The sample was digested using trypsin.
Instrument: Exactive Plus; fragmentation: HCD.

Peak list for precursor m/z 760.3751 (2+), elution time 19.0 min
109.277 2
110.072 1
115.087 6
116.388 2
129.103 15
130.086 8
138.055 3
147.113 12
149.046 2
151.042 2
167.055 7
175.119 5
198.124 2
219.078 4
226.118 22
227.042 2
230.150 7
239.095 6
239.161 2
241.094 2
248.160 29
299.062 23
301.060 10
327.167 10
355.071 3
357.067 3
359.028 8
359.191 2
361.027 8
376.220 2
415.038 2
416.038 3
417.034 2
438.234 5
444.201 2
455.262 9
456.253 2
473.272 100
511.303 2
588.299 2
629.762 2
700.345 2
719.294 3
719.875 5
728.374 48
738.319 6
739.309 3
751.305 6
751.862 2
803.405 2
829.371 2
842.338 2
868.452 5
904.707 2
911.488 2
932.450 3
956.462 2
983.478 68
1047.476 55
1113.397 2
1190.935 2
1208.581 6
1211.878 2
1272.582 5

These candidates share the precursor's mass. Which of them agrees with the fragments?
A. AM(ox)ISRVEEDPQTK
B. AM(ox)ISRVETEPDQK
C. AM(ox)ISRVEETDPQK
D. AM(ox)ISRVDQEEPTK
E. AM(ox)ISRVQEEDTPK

Option A: AM(ox)ISRVEEDPQTK. Matches among the b and y ions: 10 for A, 3 for B, 5 for C, 4 for D and 2 for E.

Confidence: very strong, 99%
Marked peaks:
147.11  y1
248.16  y2
376.22  y3
473.27  y4
588.30  y5
219.08  b2
803.41  b7
932.45  b8
1047.48  b9
1272.58  b11
129.10  y1-H2O
130.09  y1-NH3
230.15  y2-H2O
359.19  y3-NH3
455.26  y4-H2O
868.45  b8-CH4SO
983.48  b9-CH4SO
728.37  precursor-CH4SO 2+
751.86  precursor-NH3 2+
198.12  int(PQ-CO)
226.12  int(PQ)
327.17  int(PQT)